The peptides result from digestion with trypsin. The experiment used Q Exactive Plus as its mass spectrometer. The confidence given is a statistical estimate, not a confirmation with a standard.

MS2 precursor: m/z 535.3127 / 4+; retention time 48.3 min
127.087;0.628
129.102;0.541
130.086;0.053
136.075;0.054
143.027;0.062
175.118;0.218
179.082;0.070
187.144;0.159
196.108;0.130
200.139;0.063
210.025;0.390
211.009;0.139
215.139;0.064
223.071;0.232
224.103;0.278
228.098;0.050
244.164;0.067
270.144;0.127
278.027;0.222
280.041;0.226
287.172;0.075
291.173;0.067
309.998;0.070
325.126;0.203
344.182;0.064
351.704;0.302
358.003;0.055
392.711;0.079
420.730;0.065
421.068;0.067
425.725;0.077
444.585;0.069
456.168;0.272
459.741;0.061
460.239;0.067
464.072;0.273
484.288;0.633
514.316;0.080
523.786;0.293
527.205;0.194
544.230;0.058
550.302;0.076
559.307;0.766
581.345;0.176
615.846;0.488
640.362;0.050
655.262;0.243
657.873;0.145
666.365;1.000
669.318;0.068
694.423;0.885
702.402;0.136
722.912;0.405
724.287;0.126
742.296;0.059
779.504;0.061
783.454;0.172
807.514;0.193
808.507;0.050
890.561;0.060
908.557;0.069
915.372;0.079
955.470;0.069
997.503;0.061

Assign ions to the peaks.
ion	m/z
y1	175.118
internal IT-28	187.144
internal AK	200.139
internal IT	215.139
b5^2+	291.173
y6^2+	351.704
y12^3+	444.585
y8^2+	459.741
y8^2+ isotope	460.239
b4	484.288
y9^2+	523.786
y10-18^2+	550.302
y10^2+	559.307
b5	581.345
y11^2+	615.846
y12^2+	666.365
b6	694.423
y6	702.402
y13^2+	722.912
b7	807.514
b8	908.557

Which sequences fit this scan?
RVVEPLITLAKTDSVANRR, high

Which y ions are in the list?
y1, y6, y8, y9, y10, y11, y12 and y13.